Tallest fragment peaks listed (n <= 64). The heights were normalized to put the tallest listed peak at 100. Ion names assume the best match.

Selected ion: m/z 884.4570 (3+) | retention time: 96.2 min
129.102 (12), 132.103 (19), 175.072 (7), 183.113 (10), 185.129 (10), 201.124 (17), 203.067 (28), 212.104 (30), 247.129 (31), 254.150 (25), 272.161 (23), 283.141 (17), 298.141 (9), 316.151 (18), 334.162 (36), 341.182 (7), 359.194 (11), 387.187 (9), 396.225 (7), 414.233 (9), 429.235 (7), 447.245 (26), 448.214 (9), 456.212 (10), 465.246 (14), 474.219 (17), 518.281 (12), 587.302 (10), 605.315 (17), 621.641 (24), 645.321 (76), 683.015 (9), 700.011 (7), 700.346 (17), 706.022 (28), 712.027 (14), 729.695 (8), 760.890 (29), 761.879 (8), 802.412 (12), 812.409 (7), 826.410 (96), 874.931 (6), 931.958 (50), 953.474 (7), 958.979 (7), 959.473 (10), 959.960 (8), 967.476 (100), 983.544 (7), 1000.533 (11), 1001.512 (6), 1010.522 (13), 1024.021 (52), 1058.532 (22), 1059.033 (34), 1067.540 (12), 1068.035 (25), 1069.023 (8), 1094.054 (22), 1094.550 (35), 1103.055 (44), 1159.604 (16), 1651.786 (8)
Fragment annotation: 132.103 y1 | 247.129 y2 | 334.162 y3 | 447.245 y4 | 518.281 y5 | 605.315 y6 | 1000.533 y10 | 414.233 b4 | 983.544 b10 | 760.890 b15^2+ | 826.410 b16^2+ | 874.931 b17^2+ | 931.958 b18^2+ | 967.476 b19^2+ | 1024.021 b20^2+ | 1067.540 b21^2+ | 1103.055 b22^2+ | 1159.604 b23^2+ | 316.151 y3-H2O | 429.235 y4-H2O | 587.302 y6-H2O | 396.225 b4-H2O | 1058.532 b21-H2O^2+ | 1059.033 b21-NH3^2+ | 1094.054 b22-H2O^2+ | 1094.550 b22-NH3^2+ | 175.072 internal-SD-CO | 183.113 internal-LS-H2O | 185.129 internal-AL | 201.124 internal-LS | 203.067 internal-SD | 212.104 internal-PN | 254.150 internal-ALS-H2O | 272.161 internal-ALS | 283.141 internal-PNA | 359.194 internal-SALS | 387.187 internal-ALSD | 1068.035 b21^2+ iso1
Candidates, best first:
* KVADALTNAVAHVDDMPNALSALSDL [very high]
Elemental formula: C113H187N31O40S; Calculated mass: 2650.3272 Da; Bonds covered: 13 of 25; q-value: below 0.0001; Species: Homo sapiens; Observed mass: 2650.349 Da; Termini: one end was not made by the enzyme; Order taken from the database: K1-D4, A5-V10, A11-D15

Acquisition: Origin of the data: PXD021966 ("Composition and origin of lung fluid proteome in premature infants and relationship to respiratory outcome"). This one is from Homo sapiens. Global proteomics of tracheal aspirate and plasma from intubated extremely premature infants with lung injury, to find the composition and origin of lung fluid proteins and candidate biomarkers of later respiratory outcome. This deposit contains tracheal aspirate and plasma runs from different infants. Experimental condition: material: tracheal aspirate; clinical group: intubated premature infant with lung injury. The protein sample was treated with trypsin for digestion. The peptide ions were fragmented by HCD; the mass spectrometer was Q Exactive.